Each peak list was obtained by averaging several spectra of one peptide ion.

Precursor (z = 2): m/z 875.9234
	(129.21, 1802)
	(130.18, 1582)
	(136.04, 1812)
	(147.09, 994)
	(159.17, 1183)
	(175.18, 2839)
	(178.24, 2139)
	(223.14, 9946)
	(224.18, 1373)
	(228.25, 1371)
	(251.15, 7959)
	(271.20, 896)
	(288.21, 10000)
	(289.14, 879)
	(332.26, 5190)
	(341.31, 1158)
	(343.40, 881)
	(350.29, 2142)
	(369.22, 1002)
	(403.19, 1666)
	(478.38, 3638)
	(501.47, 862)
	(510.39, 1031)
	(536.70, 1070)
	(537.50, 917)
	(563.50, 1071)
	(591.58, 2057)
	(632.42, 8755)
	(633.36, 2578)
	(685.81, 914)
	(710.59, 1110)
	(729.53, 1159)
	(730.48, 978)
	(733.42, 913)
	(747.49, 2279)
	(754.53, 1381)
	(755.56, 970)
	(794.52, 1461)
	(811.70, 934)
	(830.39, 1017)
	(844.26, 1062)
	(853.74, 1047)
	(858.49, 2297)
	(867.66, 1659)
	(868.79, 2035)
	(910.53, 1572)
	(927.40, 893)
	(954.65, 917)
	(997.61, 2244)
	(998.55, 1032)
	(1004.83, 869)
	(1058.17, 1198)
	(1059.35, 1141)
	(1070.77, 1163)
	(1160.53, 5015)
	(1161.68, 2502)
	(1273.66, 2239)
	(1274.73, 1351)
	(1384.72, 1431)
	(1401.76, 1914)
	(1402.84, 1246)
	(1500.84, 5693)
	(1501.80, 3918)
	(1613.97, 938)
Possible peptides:
1. HIVQIYSYN[Deamidated]GGDDIR, probability 0.99
Modifications: deamidation on N9; Chemical formula: C77H115N21O26; Explained intensity: 69%
Marked peaks: y2 = 288.21, a2 = 223.14, y6 = 632.42, b2 = 251.15, y13 = 1500.84, b3-H2O = 332.26, y10 = 1160.53, y13 isotope = 1501.80, b4 = 478.38, y1 = 175.18, y6 isotope = 633.36, y10 isotope = 1161.68, y7 = 747.49, y9 = 997.61, y11 = 1273.66, b3 = 350.29, b5 = 591.58, y12 = 1401.76, immonium Y = 136.04, y3 = 403.19, y8 = 910.53, y12-NH3 = 1384.72, b6 = 754.53, y11 isotope = 1274.73, y12 isotope = 1402.84, a5 = 563.50, y9 isotope = 998.55, y14 = 1613.97, y2-NH3 = 271.20

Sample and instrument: The biological material was derived from Zea mays. Frag. method: HCD. MS2 resolution: low (0.5 m/z tolerance).